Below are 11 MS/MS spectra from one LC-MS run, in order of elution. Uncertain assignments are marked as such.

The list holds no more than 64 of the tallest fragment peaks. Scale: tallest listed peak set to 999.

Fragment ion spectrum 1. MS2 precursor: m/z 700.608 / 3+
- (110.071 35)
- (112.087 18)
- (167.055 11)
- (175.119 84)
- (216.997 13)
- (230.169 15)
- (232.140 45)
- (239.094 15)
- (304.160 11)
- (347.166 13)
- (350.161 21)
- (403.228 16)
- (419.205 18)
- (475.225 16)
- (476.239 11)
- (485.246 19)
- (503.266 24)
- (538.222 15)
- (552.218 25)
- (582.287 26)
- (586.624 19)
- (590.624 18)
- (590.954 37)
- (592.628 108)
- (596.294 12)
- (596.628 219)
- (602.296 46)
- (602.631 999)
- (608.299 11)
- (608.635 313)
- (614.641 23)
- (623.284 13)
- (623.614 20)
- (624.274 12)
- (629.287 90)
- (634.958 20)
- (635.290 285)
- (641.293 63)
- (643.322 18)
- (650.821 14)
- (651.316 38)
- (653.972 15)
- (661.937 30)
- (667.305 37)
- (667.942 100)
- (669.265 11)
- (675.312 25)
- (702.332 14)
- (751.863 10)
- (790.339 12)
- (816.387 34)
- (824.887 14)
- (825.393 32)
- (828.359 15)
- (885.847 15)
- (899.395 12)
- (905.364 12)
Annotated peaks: 175.12 = y1 +R, 232.14 = y2 +G, 347.17 = y3 +D, 475.23 = y4 +Q, 350.16 = y6 2+ +SH, 828.36 = y7 +E, 899.40 = y8 +A, 503.27 = b3 +(tmt)-GTN(deam), 675.31 = b5 +GD, 790.34 = b6 +D, 905.36 = b7 +D, 885.85 = b15-H3PO4 2+, 667.94 = precursor-H3PO4 3+, 110.07 = imm. H, 112.09 = imm. R-NH3, 230.17 = intact tag
Peptide candidates:
#1 (tmt)-GTN(deam)GDDDS(ph)EAESHQDGR 80%

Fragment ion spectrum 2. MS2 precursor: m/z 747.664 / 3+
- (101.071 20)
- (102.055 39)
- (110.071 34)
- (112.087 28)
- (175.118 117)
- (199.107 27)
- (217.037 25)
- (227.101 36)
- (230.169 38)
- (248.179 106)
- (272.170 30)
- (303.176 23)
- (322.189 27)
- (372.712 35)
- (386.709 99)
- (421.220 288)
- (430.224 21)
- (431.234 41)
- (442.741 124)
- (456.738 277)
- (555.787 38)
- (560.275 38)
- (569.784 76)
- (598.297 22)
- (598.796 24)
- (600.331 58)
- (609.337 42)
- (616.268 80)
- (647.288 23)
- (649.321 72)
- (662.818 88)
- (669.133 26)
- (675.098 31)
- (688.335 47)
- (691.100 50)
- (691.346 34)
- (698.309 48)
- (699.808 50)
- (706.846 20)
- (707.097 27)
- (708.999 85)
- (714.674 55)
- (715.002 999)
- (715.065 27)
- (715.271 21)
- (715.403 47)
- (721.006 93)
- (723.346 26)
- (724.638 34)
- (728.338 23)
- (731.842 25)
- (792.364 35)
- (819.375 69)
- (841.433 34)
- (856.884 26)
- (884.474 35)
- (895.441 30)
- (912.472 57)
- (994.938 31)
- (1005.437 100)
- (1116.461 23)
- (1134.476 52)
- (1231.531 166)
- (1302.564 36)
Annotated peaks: 175.12 = y1 +R, 303.18 = y2 +Q, 431.23 = y3 +Q, 560.28 = y4 +Q(deam), 688.34 = y5 +Q, 819.38 = y6 +M, 1005.44 = y8 +GE, 1134.48 = y9 +E, 1231.53 = y10 +P, 616.27 = y10 2+, 1302.56 = y11 +A, 322.19 = b4 2+, 386.71 = b5 2+ +E, 647.29 = b10 2+, 1116.46 = y9-H2O, 841.43 = b6-H3PO4, 421.22 = b6-H3PO4 2+, 912.47 = b7-H3PO4, 456.74 = b7-H3PO4 2+, 569.78 = b9-H3PO4 2+, 598.30 = b10-H3PO4 2+, 662.82 = b11-H3PO4 2+, 728.34 = b12-H3PO4 2+, 792.36 = b13-H3PO4 2+, 856.88 = b14-H3PO4 2+, 715.00 = precursor-H3PO4 3+, 199.11 = int PE-CO, 227.10 = int PE, 101.07 = imm. Q, 102.06 = imm. E, 112.09 = imm. R-NH3, 230.17 = intact tag, 598.80 = b10-H3PO4 2+ M+1
Peptide candidates:
#1 (tmt)-REGAES(ph)APEGEMQQ(deam)QQR 85%

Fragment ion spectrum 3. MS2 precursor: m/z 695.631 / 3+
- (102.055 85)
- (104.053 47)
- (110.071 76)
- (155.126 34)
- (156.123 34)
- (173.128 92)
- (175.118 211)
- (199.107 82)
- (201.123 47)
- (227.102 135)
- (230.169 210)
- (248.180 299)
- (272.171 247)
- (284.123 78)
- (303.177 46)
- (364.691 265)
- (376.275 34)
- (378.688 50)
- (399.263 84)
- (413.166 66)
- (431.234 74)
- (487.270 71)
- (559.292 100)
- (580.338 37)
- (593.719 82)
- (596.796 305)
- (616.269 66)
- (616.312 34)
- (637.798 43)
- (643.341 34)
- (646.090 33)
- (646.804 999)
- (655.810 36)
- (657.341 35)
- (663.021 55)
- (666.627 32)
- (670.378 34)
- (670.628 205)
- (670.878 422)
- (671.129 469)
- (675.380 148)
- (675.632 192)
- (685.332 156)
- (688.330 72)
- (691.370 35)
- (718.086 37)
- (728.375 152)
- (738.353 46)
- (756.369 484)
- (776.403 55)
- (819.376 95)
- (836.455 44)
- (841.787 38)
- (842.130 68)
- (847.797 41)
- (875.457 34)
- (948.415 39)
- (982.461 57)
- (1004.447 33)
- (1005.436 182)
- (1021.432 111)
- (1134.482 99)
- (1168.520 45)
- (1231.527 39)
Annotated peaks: 175.12 = y1 +R, 303.18 = y2 +Q, 431.23 = y3 +Q, 559.29 = y4 +Q, 688.33 = y5 +Q(deam), 819.38 = y6 +M, 948.42 = y7 +E, 1005.44 = y8 +G, 1134.48 = y9 +E, 1231.53 = y10 +P, 616.27 = y10 2+, 487.27 = b3 +(tmt)-EGA, 616.31 = b4 +E, 685.33 = b5-H3PO4, 756.37 = b6-H3PO4, 982.46 = b8-H3PO4, 1168.52 = b10-H3PO4, 284.12 = int PEG, 413.17 = int PEGE, 102.06 = imm. E, 104.05 = imm. M, 230.17 = intact tag
Peptide candidates:
#1 (tmt)-EGAES(ph)APEGEMQ(deam)QQQR 85%

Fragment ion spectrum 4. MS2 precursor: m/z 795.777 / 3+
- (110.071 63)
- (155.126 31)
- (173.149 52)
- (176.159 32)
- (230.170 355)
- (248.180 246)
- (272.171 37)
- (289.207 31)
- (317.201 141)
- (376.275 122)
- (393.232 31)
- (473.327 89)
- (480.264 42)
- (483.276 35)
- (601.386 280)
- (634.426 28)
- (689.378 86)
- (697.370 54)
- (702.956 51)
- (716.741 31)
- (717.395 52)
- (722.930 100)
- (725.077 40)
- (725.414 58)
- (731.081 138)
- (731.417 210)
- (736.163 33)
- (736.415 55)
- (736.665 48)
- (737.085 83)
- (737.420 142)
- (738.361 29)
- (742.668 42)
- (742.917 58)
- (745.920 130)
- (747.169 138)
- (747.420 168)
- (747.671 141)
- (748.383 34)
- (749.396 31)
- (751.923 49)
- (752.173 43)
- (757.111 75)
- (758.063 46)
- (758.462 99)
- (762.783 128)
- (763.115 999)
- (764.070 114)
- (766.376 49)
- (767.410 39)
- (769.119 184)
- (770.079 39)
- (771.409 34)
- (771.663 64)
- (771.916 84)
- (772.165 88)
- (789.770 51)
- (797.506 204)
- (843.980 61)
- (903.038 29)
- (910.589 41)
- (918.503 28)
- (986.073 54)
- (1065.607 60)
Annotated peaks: 376.28 = y1 +K(tmt), 601.39 = y3 +PQ, 797.51 = y5 +PV, 910.59 = y6 +L, 634.43 = y7 2+ +K(tmt), 702.96 = y8 2+ +H, 903.04 = y12 2+, 317.20 = b1 +(tmt)-S, 738.36 = b9 2+, 986.07 = y14-H3PO4 2+, 483.28 = b3-H3PO4, 697.37 = b5-H3PO4, 689.38 = b9-H3PO4 2+, 745.92 = b10-H3PO4 2+, 843.98 = b12-H3PO4 2+, 289.21 = a1, 763.12 = precursor-H3PO4 3+, 789.77 = precursor-H2O 3+, 110.07 = imm. H, 230.17 = intact tag
Peptide candidates:
#1 (tmt)-SPS(ph)VN(deam)GEHK(tmt)LPVPQK(tmt) 90%

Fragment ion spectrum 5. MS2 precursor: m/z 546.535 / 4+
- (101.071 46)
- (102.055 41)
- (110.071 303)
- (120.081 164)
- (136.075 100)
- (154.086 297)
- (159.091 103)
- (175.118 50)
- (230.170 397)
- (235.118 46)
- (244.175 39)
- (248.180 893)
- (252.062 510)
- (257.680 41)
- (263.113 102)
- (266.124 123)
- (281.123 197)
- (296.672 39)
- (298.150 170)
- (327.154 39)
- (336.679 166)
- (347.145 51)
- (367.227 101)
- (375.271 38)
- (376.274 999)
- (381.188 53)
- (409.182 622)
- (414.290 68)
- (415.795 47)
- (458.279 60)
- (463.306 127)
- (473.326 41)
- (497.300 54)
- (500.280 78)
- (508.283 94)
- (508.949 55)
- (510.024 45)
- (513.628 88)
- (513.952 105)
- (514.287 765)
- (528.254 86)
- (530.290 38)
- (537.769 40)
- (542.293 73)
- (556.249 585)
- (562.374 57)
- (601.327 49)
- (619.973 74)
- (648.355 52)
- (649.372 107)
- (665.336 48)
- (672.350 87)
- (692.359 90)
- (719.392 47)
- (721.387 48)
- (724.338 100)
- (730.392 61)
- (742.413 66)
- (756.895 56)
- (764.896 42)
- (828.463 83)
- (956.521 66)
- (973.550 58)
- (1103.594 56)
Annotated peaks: 376.27 = y1 +K(tmt), 463.31 = y2 +S, 562.37 = y3 +V, 367.23 = b1 +(tmt)-H, 530.29 = b2 +Y, 601.33 = b3 +A, 649.37 = y10-H3PO4 2+, 742.41 = y11-H3PO4 2+, 102.06 = imm. E, 110.07 = imm. H, 136.08 = imm. Y, 159.09 = imm. W, 230.17 = intact tag
Peptide candidates:
#1 (tmt)-HYAWGS(ph)NELRPVSK(tmt) as its M+1 isotope 98%

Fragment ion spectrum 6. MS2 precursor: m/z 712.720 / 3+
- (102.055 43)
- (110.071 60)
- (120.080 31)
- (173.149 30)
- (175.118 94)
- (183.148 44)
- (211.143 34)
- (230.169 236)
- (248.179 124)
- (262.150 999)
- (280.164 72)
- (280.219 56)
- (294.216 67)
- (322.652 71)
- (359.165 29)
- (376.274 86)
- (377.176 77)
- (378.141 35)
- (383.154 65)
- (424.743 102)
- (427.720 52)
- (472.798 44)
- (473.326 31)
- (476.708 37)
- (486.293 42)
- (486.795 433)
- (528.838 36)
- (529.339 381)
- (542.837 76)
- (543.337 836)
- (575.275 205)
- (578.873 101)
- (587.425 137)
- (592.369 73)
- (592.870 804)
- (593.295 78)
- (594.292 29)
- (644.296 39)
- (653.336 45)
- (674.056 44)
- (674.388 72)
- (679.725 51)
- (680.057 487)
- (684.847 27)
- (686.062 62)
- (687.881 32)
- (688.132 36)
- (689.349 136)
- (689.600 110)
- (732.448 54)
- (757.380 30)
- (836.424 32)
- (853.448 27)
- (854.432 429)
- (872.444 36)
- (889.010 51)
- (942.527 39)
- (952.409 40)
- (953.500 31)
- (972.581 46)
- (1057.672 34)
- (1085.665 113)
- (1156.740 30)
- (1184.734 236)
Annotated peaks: 175.12 = y1 +R, 262.15 = y2 +S, 377.18 = y3 +N(deam), 575.28 = y5 +PT, 952.41 = y8 +PLS(ph), 476.71 = y8 2+, 587.43 = b1 +(tmt)-K(tmt), 294.22 = b1 2+, 972.58 = b5, 486.80 = b5 2+, 1085.67 = b6 +L, 543.34 = b6 2+, 1184.73 = b7 +V, 592.87 = b7 2+, 359.17 = y3-H2O, 644.30 = y6-H3PO4, 322.65 = y6-H3PO4 2+, 757.38 = y7-H3PO4, 854.43 = y8-H3PO4, 427.72 = y8-H3PO4 2+, 953.50 = y9-H3PO4, 732.45 = b10-H3PO4 2+, 889.01 = b13-H3PO4 2+, 1057.67 = a6, 1156.74 = a7, 680.06 = precursor-H3PO4 3+, 183.15 = int PL-CO, 211.14 = int PL, 378.14 = int PLS(ph), 230.17 = intact tag
Peptide candidates:
#1 (tmt)-K(tmt)PSSNLVPLS(ph)PTN(deam)SR 75%

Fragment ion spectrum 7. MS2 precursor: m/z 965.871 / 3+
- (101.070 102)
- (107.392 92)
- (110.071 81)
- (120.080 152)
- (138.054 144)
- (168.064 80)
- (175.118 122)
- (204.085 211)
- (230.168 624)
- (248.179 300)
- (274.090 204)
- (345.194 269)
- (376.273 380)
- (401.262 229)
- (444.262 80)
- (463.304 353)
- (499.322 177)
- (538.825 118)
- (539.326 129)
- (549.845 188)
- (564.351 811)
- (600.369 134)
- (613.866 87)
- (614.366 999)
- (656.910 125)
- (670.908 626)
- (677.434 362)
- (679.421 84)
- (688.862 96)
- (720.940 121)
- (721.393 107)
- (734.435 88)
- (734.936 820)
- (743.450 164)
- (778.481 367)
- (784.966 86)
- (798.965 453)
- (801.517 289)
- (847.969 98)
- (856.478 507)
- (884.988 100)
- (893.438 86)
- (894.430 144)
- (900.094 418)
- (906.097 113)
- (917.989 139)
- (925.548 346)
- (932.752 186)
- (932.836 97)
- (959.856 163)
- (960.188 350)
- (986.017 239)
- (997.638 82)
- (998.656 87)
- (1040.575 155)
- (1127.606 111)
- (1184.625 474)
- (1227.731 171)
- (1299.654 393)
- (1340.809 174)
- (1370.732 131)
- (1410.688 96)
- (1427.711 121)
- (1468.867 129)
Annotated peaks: 376.27 = y1 +K(tmt), 463.30 = y2 +S, 564.35 = y3 +T, 677.43 = y4 +I, 778.48 = y5 +T, 925.55 = y6 +F, 1040.58 = y7 +D, 1127.61 = y8 +S, 1184.63 = y9 +G, 1299.65 = y10 +N(deam), 1427.71 = y11 +Q, 345.19 = b1 +(tmt)-D, 444.26 = b2 +V, 801.52 = b3 +K(tmt), 401.26 = b3 2+, 997.64 = b5 +PV, 499.32 = b5 2+, 549.85 = b6 2+ +T, 1227.73 = b7 +E, 614.37 = b7 2+, 1340.81 = b8 +I, 670.91 = b8 2+, 1468.87 = b9 +Q, 734.94 = b9 2+, 798.97 = b10 2+ +Q, 856.48 = b11 2+ +N(deam), 884.99 = b12 2+ +G, 986.02 = b14 2+ +SD, 1410.69 = y11-NH3, 847.97 = b11-NH3 2+, 959.86 = precursor-H2O 3+, 960.19 = precursor-NH3 3+, 101.07 = imm. Q, 120.08 = imm. F, 230.17 = intact tag
Peptide candidates:
#1 (tmt)-DVK(tmt)PVTEIQQN(deam)GSDFTITSK(tmt) 99%

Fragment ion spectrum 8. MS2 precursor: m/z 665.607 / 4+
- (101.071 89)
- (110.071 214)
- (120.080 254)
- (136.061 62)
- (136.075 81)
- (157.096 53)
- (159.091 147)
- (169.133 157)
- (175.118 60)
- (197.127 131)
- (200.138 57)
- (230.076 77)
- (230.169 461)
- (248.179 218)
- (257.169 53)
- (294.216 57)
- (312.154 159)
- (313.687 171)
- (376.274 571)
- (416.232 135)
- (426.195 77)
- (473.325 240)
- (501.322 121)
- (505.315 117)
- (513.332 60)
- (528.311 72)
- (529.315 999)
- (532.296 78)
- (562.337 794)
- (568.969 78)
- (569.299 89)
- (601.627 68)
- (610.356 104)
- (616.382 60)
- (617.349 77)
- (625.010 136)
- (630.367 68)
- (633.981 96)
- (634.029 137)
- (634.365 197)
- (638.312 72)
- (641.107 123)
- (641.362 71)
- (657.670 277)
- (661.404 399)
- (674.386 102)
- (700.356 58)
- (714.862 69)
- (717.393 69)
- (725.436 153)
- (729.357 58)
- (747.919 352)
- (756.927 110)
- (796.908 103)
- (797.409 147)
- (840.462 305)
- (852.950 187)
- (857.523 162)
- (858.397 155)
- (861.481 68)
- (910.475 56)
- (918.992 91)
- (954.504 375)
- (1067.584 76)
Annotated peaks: 376.27 = y1 +K(tmt), 505.32 = y2 +E, 562.34 = y3 +G, 661.40 = y4 +V, 857.52 = y6 +PV, 796.91 = y11 2+, 569.30 = y12 3+ +I, 910.48 = y13 2+ +N, 416.23 = b2 +(tmt)-EG, 529.32 = b3 +L, 725.44 = b5 +PV, 840.46 = b6 +N(deam), 954.50 = b7 +N, 1067.58 = b8 +I, 601.63 = b13 3+, 633.98 = b14 3+ +P, 610.36 = y9-H3PO4 2+, 674.39 = y10-H3PO4 2+, 714.86 = y10-NH3 2+, 747.92 = y11-H3PO4 2+, 861.48 = y13-H3PO4 2+, 918.99 = y14-H3PO4 2+, 852.95 = b13-H3PO4 2+, 501.32 = a3, 641.11 = precursor-H3PO4 4+, 157.10 = int VG, 169.13 = int PV-CO, 197.13 = int PV, 230.08 = int N(deam)N, 312.15 = int PVN(deam), 426.20 = int PVN(deam)N, 101.07 = imm. Q, 110.07 = imm. H, 120.08 = imm. F, 230.17 = intact tag, 641.36 = precursor-H3PO4 4+ M+1, 797.41 = y11 2+ M+1
Peptide candidates:
#1 (tmt)-EGLPVN(deam)NIFQHRS(ph)PVVGEK(tmt) 90%

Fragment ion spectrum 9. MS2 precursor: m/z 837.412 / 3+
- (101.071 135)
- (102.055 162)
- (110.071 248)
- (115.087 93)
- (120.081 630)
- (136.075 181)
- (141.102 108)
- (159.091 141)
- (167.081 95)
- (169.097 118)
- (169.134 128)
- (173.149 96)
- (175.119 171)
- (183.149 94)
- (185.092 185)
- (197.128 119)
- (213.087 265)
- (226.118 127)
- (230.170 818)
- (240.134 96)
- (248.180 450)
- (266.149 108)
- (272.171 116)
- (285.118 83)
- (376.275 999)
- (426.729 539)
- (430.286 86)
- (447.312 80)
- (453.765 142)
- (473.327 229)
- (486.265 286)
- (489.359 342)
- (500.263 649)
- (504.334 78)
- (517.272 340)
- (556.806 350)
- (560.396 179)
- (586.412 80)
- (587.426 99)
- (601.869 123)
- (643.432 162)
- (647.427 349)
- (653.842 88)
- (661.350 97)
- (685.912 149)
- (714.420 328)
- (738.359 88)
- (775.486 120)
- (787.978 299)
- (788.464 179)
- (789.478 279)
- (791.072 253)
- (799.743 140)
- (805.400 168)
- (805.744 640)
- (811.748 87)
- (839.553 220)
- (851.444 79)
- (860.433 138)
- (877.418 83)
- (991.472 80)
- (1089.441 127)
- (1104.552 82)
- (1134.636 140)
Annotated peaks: 376.28 = y1 +K(tmt), 489.36 = y2 +L, 560.40 = y3 +A, 647.43 = y4 +S, 775.49 = y5 +Q, 1134.64 = y8 +PDF, 1089.44 = b7, 661.35 = b4-H3PO4, 877.42 = b6-H3PO4, 991.47 = b7-H3PO4, 1104.55 = b8-H3PO4, 101.07 = imm. Q, 120.08 = imm. F, 230.17 = intact tag
Peptide candidates:
#1 (tmt)-SQS(ph)FTN(deam)NISSPDFQSALK(tmt) 80%
#2 (tmt)-SQS(ph)FTNN(deam)ISSPDFQSALK(tmt) 10%

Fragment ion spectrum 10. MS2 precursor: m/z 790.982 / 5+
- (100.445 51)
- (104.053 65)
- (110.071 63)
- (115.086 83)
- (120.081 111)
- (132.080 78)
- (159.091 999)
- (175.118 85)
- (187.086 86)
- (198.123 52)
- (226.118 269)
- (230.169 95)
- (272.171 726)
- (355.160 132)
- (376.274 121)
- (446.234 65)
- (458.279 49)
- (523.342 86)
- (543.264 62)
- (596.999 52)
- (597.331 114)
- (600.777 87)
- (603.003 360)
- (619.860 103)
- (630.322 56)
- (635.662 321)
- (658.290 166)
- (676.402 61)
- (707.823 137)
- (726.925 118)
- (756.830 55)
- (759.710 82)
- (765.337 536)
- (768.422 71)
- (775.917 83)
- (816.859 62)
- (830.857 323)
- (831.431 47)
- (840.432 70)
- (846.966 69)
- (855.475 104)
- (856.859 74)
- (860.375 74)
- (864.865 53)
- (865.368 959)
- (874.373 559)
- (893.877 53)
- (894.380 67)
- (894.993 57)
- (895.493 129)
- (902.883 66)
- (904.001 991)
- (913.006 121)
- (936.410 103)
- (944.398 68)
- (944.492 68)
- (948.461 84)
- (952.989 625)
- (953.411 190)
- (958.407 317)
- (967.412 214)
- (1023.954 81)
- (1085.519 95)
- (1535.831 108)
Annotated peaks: 175.12 = y1 +R, 272.17 = y2 +P, 446.23 = y9 3+, 775.92 = y11 2+ +TL, 840.43 = y12 2+ +E, 952.99 = y14 2+ +PQ, 635.66 = y14 3+, 458.28 = b2 +(tmt)-VE, 948.46 = b7, 1085.52 = b8 +H, 543.26 = b8 2+, 600.78 = b9 2+ +N(deam), 658.29 = b10 2+ +D, 707.82 = b11 2+ +V, 765.34 = b12 2+ +D, 830.86 = b13 2+ +M, 874.37 = b14 2+ +S, 967.41 = b15 2+ +W, 1023.95 = b16 2+ +I, 619.86 = y9-H3PO4 2+, 676.40 = y10-H3PO4 2+, 726.93 = y11-H3PO4 2+, 831.43 = y12-H2O 2+, 855.48 = y13-H3PO4 2+, 904.00 = y14-H3PO4 2+, 756.83 = b12-NH3 2+, 865.37 = b14-H2O 2+, 958.41 = b15-H2O 2+, 198.12 = int PQ-CO, 226.12 = int PQ, 355.16 = int PQE, 104.05 = imm. M, 110.07 = imm. H, 159.09 = imm. W, 230.17 = intact tag
Peptide candidates:
#1 (tmt)-VEMGTSNHN(deam)DVDMSWIPQETLNQINK(tmt)AS(ph)PR 90%

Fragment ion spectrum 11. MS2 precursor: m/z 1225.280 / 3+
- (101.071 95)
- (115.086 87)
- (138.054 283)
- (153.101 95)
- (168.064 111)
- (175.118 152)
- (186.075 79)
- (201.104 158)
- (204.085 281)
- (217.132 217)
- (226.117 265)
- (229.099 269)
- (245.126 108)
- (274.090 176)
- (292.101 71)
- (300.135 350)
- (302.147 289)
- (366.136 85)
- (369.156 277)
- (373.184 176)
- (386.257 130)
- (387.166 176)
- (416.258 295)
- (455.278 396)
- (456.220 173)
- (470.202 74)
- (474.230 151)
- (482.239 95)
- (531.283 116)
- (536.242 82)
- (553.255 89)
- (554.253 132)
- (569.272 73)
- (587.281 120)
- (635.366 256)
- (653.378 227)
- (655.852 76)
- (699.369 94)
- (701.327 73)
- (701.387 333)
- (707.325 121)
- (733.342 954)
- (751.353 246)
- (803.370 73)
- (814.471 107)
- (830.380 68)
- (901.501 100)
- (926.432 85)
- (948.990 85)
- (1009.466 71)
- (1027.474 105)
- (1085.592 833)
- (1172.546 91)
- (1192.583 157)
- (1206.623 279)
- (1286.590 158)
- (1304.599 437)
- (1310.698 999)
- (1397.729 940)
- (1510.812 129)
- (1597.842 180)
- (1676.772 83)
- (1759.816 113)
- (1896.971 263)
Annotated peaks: 175.12 = y1 +R, 416.26 = y3 +QL, 531.28 = y4 +N(deam), 701.39 = y6 +GL, 814.47 = y7 +L, 901.50 = y8 +S, 1085.59 = y10 +PS, 1310.70 = y12 +PQ, 655.85 = y12 2+, 1397.73 = y13 +S, 699.37 = y13 2+, 1510.81 = y14 +I, 1597.84 = y15 +S, 1896.97 = y18 +PMA, 948.99 = y18 2+, 386.26 = b2 +(tmt)-GV, 553.26 = b3 +S(ph), 751.35 = b5 +PT, 1304.60 = b11, 1676.77 = b15, 455.28 = b3-H3PO4, 653.38 = b5-H3PO4, 733.34 = b5-H2O, 1172.55 = b10-H2O, 1206.62 = b11-H3PO4, 1286.59 = b11-H2O, 1759.82 = b16-H2O, 201.10 = int PM-CO, 217.13 = int PF-CO, 226.12 = int PQ, 229.10 = int PM, 245.13 = int PF, 300.14 = int PMA, 302.15 = int PFG, 373.18 = int PFGA, 387.17 = int PMAS, 474.23 = int PFGAT, 554.25 = int PPSASN, 587.28 = int PMASIS, 101.07 = imm. Q
Peptide candidates:
#1 (tmt)-GVS(ph)PTPPSASNPFGATPMASISPQPSSLGLN(deam)QLR 90%

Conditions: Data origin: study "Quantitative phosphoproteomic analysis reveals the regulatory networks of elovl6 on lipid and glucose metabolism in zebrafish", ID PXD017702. The biological source of the sample is Danio rerio. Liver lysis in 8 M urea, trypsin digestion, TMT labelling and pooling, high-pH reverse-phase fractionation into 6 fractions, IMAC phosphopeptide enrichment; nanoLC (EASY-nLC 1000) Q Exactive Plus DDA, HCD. Peptides were generated by digestion with trypsin. Spectra were acquired by HCD fragmentation; the instrument was Q Exactive Plus.